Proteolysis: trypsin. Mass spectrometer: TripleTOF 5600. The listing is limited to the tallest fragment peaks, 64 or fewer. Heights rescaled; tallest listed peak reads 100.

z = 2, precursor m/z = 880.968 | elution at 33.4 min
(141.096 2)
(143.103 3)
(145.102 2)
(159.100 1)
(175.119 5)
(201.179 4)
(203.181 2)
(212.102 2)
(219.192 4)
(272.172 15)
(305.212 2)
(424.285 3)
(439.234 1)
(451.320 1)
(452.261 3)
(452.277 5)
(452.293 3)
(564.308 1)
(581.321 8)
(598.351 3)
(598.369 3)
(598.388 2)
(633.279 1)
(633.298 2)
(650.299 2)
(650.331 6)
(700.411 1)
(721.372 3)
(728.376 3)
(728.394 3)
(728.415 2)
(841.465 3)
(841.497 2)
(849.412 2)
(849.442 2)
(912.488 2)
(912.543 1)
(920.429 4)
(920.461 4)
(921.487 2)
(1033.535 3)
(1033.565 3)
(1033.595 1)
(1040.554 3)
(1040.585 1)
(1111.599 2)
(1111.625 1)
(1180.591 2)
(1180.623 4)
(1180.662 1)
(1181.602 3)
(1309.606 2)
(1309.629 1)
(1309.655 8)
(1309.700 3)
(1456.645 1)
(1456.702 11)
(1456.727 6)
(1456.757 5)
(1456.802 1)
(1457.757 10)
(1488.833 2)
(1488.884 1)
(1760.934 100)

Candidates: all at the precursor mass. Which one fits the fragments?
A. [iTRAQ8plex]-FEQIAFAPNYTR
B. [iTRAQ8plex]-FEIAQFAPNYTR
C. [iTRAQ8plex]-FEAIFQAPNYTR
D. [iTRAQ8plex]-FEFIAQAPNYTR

D. The b and y ion matches total 10 for A, 10 for B, 11 for C and 15 for D.

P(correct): 0.99
Annotated peaks:
175.12	y1
439.23	y3
650.33	y5
721.37	y6
849.41	y7
920.46	y8
1033.54	y9
1180.62	y10
1309.66	y11
452.28	b1
581.32	b2
728.39	b3
841.47	b4
1040.59	b6
1111.60	b7
633.30	y5-NH3
424.29	a1
1760.93	p
305.21	intact tag